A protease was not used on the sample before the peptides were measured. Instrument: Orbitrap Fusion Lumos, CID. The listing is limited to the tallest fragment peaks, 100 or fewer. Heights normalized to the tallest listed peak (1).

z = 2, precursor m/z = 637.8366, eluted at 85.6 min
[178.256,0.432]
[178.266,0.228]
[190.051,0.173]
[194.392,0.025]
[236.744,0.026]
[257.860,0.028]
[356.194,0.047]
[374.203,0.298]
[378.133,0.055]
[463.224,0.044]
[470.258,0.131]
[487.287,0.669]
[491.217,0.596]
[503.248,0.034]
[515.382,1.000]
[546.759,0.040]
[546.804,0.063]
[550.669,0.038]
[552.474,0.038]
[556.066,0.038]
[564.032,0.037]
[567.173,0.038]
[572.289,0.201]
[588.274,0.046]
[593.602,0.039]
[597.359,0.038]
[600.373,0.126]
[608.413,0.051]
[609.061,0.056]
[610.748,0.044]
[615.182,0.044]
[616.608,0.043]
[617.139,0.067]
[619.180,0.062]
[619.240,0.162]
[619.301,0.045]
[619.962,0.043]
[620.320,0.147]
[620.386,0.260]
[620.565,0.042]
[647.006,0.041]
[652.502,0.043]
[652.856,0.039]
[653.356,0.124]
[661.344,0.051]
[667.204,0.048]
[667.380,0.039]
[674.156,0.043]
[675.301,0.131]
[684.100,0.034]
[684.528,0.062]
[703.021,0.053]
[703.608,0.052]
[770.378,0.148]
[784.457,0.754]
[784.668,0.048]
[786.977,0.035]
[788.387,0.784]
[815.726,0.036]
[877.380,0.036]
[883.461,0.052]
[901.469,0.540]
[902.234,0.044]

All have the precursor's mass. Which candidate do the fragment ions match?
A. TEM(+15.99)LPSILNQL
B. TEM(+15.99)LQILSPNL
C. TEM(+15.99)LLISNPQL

It's A: TEM(+15.99)LPSILNQL. Compare the matched b and y ions: 10 for A, 3 for B and 3 for C.

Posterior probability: 99%
Fragment annotation: 356.194: y3-18; 374.203: y3; 378.133: b3; 463.224: a4; 470.258: y4-17; 487.287: y4; 491.217: b4; 588.274: b5; 600.373: y5; 675.301: b6; 770.378: b7-18; 784.457: y7; 788.387: b7; 883.461: b8-18; 901.469: b8